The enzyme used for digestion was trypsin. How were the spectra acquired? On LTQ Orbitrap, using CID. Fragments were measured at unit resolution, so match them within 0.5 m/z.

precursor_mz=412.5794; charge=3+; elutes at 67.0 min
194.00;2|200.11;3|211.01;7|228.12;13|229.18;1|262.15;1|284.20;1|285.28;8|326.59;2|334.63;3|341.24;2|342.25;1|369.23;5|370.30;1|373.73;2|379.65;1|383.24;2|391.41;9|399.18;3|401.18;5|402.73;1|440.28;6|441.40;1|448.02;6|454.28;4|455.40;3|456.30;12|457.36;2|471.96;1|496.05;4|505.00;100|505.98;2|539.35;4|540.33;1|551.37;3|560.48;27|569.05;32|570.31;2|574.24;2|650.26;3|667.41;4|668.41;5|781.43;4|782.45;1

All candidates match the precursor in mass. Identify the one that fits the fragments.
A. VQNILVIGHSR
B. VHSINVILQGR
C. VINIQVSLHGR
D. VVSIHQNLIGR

A, peptide VQNILVIGHSR. Counting the matched b and y ions gives 16 for A, 4 for B, 9 for C and 3 for D.

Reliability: 0.99
Identified fragments:
y(3)+: 399.18
y(4)+: 456.30
y(5)++: 285.28
y(6)+: 668.41
y(7)+: 781.43
y(7)++: 391.41
y(9)++: 505.00
y(10)++: 569.05
b(2)+: 228.12
b(6)+: 667.41
y(10)-NH3++: 560.48
y(4)+ 13C: 457.36
y(7)+ 13C: 782.45